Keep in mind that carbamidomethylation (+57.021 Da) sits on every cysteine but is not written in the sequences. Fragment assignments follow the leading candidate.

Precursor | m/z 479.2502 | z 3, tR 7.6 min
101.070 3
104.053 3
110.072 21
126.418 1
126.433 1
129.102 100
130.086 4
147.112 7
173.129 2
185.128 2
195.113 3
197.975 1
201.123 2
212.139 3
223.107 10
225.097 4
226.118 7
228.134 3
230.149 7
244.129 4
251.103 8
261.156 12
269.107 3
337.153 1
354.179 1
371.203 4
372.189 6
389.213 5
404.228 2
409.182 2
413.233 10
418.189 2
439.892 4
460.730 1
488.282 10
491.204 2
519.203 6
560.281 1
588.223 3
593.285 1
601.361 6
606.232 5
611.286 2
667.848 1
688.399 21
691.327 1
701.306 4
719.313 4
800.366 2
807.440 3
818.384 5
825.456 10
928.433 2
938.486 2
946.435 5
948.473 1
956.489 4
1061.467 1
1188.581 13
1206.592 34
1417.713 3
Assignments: 147.112 = y1 +K, 261.156 = y2 +N, 389.213 = y3 +Q, 195.113 = y3++, 488.282 = y4 +V, 601.361 = y5 +I, 688.399 = y6 +S, 825.456 = y7 +H, 413.233 = y7++, 956.489 = y8 +M, 560.281 = y9++ +Y, 1206.592 = y10 +S, 667.848 = y11++ +K, 230.149 = b2 +TK, 611.286 = b5 +SYM, 418.189 = b7++ +HS, 129.102 = y1-H2O, 130.086 = y1-NH3, 244.129 = y2-NH3, 371.203 = y3-H2O, 372.189 = y3-NH3, 807.440 = y7-H2O, 404.228 = y7-H2O++, 938.486 = y8-H2O, 1188.581 = y10-H2O, 212.139 = b2-H2O, 409.182 = b7-H2O++, 173.129 = int SI-CO, 201.123 = int SI, 223.107 = int SY-CO, 225.097 = int HS, 228.134 = int VQ, 251.103 = int SY, 269.107 = int MH, 519.203 = int SYMH, 101.070 = imm(Q), 104.053 = imm(M), 110.072 = imm(H)
Putative peptide: TKSYMHSIVQNK
Assignment confidence: 99%
Other contenders: none close
PTMs: none | Chemical formula: C62H102N18O19S | Calculated mass: 1434.7289 Da | Backbone bonds with an ion: 11 of 11 | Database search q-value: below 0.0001 | Source protein: type I protein arginine methyltransferase (SMACR_05186, A0A8S8ZTW4) | Neutral mass: 1434.729 Da | Residues the ladder does not order: none

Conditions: This sample is of Sordaria macrospora origin. Experimental condition: strain: R19027 (wild type); genotype: wild type; genome: PRJNA391581; material: mycelium; time: 7 days; medium: BMM liquid medium; method: trypsin digestion, pH 8. The proteins had been digested by trypsin.